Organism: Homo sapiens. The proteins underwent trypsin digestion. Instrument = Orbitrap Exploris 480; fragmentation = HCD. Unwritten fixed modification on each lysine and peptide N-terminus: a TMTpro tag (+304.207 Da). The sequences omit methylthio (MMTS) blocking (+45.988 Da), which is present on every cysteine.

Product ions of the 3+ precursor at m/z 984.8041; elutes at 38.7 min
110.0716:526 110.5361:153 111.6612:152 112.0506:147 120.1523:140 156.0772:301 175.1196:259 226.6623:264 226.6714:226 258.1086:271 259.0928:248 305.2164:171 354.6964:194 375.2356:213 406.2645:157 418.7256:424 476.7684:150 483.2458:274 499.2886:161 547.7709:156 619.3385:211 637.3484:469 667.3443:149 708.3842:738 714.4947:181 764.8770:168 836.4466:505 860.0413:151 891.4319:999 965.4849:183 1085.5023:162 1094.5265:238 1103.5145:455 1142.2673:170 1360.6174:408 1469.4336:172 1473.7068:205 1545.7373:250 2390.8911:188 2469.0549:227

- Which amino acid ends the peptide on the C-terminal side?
  Arginine, R.

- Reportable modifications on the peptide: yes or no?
  No modification to report.

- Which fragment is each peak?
  y7 at 891.43, b5 at 708.38, imm H at 110.07, b6 at 836.45, b4 at 637.35, y9 at 1103.51, y12 at 1360.62, internal QE at 258.11, y1 at 175.12, internal EE at 259.09, b8 at 1094.53, y3 at 375.24, b4-H2O at 619.34, y13 at 1473.71, b7 at 965.48, tag ion at 305.22, y9-H2O at 1085.50, b1 at 406.26, y5 at 667.34

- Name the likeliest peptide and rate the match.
  TGSSAQEEASGVALGEAPDHSYESLR (confidence 99%)

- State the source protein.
  Delta(3,5)-Delta(2,4)-dienoyl-CoA isomerase, mitochondrial (ECH1, Q13011), residues 34 to 59.

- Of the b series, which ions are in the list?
  b1, b4, b5, b6, b7 and b8.

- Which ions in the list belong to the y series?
  y1, y3, y5, y7, y9, y12 and y13.